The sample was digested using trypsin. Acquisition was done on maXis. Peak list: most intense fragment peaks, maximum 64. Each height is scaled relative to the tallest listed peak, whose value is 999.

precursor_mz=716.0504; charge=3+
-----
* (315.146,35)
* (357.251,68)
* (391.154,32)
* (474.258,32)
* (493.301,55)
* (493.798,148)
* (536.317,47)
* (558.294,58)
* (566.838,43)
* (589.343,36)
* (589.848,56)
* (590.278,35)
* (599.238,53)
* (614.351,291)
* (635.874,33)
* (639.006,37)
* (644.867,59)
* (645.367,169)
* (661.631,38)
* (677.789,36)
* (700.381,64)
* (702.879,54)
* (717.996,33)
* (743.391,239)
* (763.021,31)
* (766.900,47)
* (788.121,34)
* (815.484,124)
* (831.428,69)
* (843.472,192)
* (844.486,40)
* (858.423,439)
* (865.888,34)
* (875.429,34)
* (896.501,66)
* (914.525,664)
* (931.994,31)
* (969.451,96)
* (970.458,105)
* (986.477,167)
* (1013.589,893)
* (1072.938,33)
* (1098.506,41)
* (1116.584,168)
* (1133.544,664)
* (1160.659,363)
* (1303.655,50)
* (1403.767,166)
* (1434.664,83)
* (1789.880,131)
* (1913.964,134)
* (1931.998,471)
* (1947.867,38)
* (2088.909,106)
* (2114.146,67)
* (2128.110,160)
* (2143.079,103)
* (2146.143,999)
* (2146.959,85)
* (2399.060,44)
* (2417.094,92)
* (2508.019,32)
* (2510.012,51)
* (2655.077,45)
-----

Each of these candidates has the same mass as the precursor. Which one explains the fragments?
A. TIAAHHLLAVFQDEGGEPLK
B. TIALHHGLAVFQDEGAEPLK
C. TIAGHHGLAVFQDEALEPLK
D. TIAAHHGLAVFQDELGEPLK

Candidate B.

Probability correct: 99%
Ions assigned:
m/z 2146.143: prec
m/z 1013.589: b(10)
m/z 1133.544: y(10)
m/z 914.525: b(9)
m/z 1931.998: y(18)
m/z 858.423: y(8)
m/z 1160.659: b(11)
m/z 614.351: y(6)
m/z 743.391: y(7)
m/z 843.472: b(8)
m/z 986.477: y(9)
m/z 1403.767: b(13)
m/z 1913.964: y(18)-H2O
m/z 1789.880: b(17)
m/z 815.484: a(8)
m/z 970.458: y(9)-NH3 M+1
m/z 969.451: y(9)-NH3
m/z 357.251: y(3)
m/z 896.501: b(9)-H2O
m/z 644.867: b(12)^2
m/z 1303.655: y(12)
m/z 536.317: b(5)
m/z 766.900: b(14)^2